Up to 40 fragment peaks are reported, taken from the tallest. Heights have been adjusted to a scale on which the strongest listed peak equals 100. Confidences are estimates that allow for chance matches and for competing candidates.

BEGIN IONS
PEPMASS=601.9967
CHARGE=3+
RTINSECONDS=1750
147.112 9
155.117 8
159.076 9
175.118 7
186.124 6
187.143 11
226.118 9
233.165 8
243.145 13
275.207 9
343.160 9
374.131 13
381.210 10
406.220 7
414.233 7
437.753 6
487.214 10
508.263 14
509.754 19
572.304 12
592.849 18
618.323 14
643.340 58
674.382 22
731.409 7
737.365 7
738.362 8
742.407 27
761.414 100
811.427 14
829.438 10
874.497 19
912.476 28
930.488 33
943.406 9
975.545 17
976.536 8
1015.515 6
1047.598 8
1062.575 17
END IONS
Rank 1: KGDLTGAVSTISGNDLKK (99%)
Calculated monoisotopic mass: 1802.9738 Da
Error: -3.1 ppm
Taxon: Flavobacterium johnsoniae
Ion assignments:
147.112,y1 +K
275.207,y2 +K
674.382,y6
761.414,y7 +S
381.210,y7 2+
874.497,y8 +I
437.753,y8 2+
975.545,y9 +T
1062.575,y10 +S
186.124,b2 +KG
414.233,b4 +DL
572.304,b6 +TG
643.340,b7 +A
742.407,b8 +V
829.438,b9 +S
930.488,b10 +T
811.427,b9-H2O
406.220,b9-H2O 2+
912.476,b10-H2O
159.076,internal-TG
343.160,internal-NDL
374.131,internal-SGND

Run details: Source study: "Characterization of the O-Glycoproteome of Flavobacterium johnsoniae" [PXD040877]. Sample species: Flavobacterium johnsoniae UW101. Experimental condition: strain: UW101; extract: SDS-PAGE gel bands, trypsin digest. The proteins were cleaved with trypsin. Source instrument: Orbitrap Fusion Lumos.